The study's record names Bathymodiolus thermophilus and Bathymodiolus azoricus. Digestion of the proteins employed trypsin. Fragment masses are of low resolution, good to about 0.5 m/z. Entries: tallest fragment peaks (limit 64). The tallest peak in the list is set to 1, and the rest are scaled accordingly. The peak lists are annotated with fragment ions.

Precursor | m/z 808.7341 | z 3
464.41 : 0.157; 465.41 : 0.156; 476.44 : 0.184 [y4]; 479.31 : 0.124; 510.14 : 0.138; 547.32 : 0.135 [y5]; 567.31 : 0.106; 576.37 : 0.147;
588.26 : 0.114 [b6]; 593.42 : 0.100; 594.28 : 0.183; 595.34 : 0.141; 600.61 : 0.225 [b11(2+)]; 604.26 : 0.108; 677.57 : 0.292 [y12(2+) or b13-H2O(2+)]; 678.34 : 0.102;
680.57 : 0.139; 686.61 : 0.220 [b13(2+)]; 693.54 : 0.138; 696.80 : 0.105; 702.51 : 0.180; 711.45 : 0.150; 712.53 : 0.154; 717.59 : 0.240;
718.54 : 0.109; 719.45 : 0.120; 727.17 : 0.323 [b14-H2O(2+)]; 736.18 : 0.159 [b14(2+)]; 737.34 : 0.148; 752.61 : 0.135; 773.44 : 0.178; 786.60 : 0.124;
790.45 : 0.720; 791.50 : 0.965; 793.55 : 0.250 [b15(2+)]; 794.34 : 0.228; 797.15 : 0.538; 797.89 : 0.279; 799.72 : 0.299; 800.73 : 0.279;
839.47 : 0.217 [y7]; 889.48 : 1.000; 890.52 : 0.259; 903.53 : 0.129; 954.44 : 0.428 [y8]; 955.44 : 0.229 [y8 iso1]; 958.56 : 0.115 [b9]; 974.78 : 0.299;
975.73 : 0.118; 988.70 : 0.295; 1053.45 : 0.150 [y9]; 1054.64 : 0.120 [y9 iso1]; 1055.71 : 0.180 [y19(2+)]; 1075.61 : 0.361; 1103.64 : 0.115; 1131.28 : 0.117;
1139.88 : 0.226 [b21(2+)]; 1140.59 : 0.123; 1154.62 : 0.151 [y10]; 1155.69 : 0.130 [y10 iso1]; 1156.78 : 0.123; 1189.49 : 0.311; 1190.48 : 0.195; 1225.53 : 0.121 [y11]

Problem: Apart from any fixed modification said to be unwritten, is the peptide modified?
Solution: No modification to report.

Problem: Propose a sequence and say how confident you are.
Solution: {"ISNDGTKLELQATVDYEANTNK": 0.99}

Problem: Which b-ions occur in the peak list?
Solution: b6, b9, b11, b13, b14, b15 and b21.